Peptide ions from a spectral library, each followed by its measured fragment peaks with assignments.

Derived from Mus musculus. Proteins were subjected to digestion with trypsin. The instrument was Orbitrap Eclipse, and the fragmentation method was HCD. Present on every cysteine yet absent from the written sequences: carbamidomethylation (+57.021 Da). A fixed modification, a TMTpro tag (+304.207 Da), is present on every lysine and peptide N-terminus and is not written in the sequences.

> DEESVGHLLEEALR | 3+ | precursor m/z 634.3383
(1881.426,2)
(1352.719,4) <y12>
(1258.437,2)
(1223.674,12) <y11>
(1147.189,3)
(1136.644,11) <y10>
(1067.244,2)
(1037.574,53) <y9>
(1013.490,4)
(980.552,20) <y8>
(921.448,99) <b6>
(920.451,5)
(903.437,4) <b6-H2O>
(877.456,3)
(873.441,5)
(872.437,3)
(870.432,3)
(864.427,22) <b5>
(846.418,8) <b5-H2O>
(843.493,86) <y7>
(836.432,9) <a5>
(771.884,9) <b11++>
(765.358,43) <b4>
(747.349,22) <b4-H2O>
(737.367,7) <a4>
(730.410,100) <y6>
(707.364,6) <b10++>
(678.327,24) <b3>
(650.331,5) <a3>
(642.842,3) <b9++>
(617.326,33) <y5>
(617.290,2)
(606.341,5)
(600.825,2)
(599.317,2) <y5-H2O>
(586.300,11) <b8++>
(574.695,2)
(572.302,5)
(565.362,5)
(564.797,2)
(564.405,6)
(563.299,2)
(556.298,2)
(551.282,3)
(549.284,13) <b2>
(529.757,47) <b7++>
(523.784,2)
(522.203,2)
(521.285,4) <a2>
(519.291,6) <y9++>
(515.760,23)
(505.293,2)
(501.772,8)
(490.780,19) <y8++>
(488.283,19) <y4>
(476.576,2)
(471.258,2) <y4-NH3>
(470.276,2) <y4-H2O>
(451.320,24)
(443.212,3) <internal-LEEA>
(434.257,7)
(420.242,12) <b1>
(413.253,2)
(411.631,2)
(388.287,3)
(372.177,3) <internal-LEE>
(359.240,13) <y3>
(342.213,4) <y3-NH3>
(308.172,6) <internal-GHL>
(305.214,6) <whole tag>
(303.708,2)
(292.164,2)
(271.177,4) <y2-NH3>
(259.093,3) <internal-EE>
(258.497,2)
(251.150,7) <internal-HL>
(244.605,2)
(243.134,3) <internal-LE>
(233.181,4)
(233.164,2)
(230.170,5)
(225.085,2)
(223.156,4) <internal-HL-CO>
(210.025,2)
(199.180,4)
(195.087,14) <internal-GH>
(190.053,4)
(185.128,2) <internal-AL>
(183.834,2)
(181.606,11)
(181.599,30)
(175.119,21) <y1>
(173.092,2)
(167.093,13) <internal-GH-CO>
(159.092,4)
(158.092,5) <y1-NH3>
(136.076,7)
(122.071,2)
(120.081,19)
(110.071,52) <imm(H)>
Chance of being right: 0.99

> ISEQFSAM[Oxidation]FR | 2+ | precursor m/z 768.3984
(1380.666,6)
(1379.664,5)
(1378.664,2)
(1377.657,2)
(1375.652,5)
(1374.650,3)
(1364.643,1)
(1362.642,1)
(1360.634,2)
(1344.660,3)
(1342.654,3)
(1338.653,2)
(1316.792,1)
(1316.669,49)
(1315.666,40)
(1314.662,25)
(1311.651,38)
(1310.652,24)
(1299.648,6)
(1298.647,5)
(1297.648,4)
(1296.641,2)
(1293.632,5)
(1243.666,4)
(1242.626,7)
(1239.617,3)
(1224.599,2)
(1167.579,4)
(1150.609,2) <b8-CH4SO>
(1118.493,4) <y9>
(1067.569,5) <b7>
(1054.496,18) <y9-CH4SO>
(1049.557,2) <b7-H2O>
(1039.577,2) <a7>
(996.533,5) <b6>
(978.526,1) <b6-H2O>
(968.537,2) <a6>
(967.463,3) <y8-CH4SO>
(909.500,6) <b5>
(902.420,2) <y7>
(881.506,3) <a5>
(838.421,8) <y7-CH4SO>
(824.485,1)
(762.433,11) <b4>
(760.884,3)
(736.398,100) <parent-CH4SO++>
(734.437,2) <a4>
(727.885,1)
(727.393,2)
(710.362,3) <y6-CH4SO>
(693.872,2)
(634.374,7) <b3>
(606.378,1) <a3>
(563.295,3) <y5-CH4SO>
(545.247,2)
(505.330,3) <b2>
(498.771,1)
(489.766,2)
(477.336,1) <a2>
(476.262,2) <y4-CH4SO>
(455.255,1)
(450.246,3)
(448.230,3)
(434.227,1)
(418.299,15) <b1>
(405.224,1) <y3-CH4SO>
(390.304,8) <a1>
(388.198,3)
(377.193,2)
(345.141,3)
(322.188,6) <y2>
(320.172,2)
(305.214,6) <whole tag>
(305.161,4) <y2-NH3>
(276.183,2)
(230.170,4)
(190.097,1)
(181.605,2)
(181.598,4)
(175.119,7) <y1>
(159.100,2)
(158.092,2) <y1-NH3>
(148.803,1)
(148.789,2)
(148.785,2)
(148.780,3)
(148.775,3)
(148.771,4)
(148.765,9)
(148.760,7)
(148.755,3)
(148.751,3)
(148.746,2)
(148.741,1)
(148.737,1)
(148.727,1)
(146.299,1)
(146.295,1)
(120.081,4) <imm(F)>
(110.071,1)
Chance of being right: 0.99

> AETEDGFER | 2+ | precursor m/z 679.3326
(1229.525,3)
(1228.534,3)
(1202.536,41)
(1201.534,38)
(1200.529,34)
(1197.518,38)
(1196.519,25)
(1185.515,13)
(1184.514,7)
(1183.517,4)
(1182.505,3)
(1179.495,9)
(1158.512,3)
(1128.490,6)
(1053.440,3)
(1035.096,3)
(982.406,3) <y8>
(907.432,19) <b6>
(859.246,3)
(853.367,10) <y7>
(850.411,13) <b5>
(844.562,3)
(752.323,5) <y6>
(623.278,16) <y5>
(606.340,5) <b3>
(606.252,6) <y5-NH3>
(522.217,3)
(508.251,100) <y4>
(508.223,5)
(505.294,8) <b2>
(491.225,5) <y4-NH3>
(434.203,2) <y3-NH3>
(421.099,3)
(385.195,2)
(376.251,9) <b1>
(348.257,4) <a1>
(320.092,3)
(305.215,3) <whole tag>
(287.135,8) <y2-NH3>
(286.599,3)
(271.874,2)
(269.124,6)
(263.276,2)
(232.177,3)
(230.170,5)
(212.171,2)
(206.150,2)
(181.603,29)
(181.597,4)
(175.119,25) <y1>
(158.092,3) <y1-NH3>
(157.799,2)
(152.822,2)
(150.718,2)
(136.177,2)
(135.711,2)
(121.934,1)
(120.727,2)
(120.081,12) <imm(F)>
(119.659,2)
(116.071,2)
(114.899,2)
(113.202,2)
(112.087,2) <imm(R-NH3)>
Chance of being right: 0.99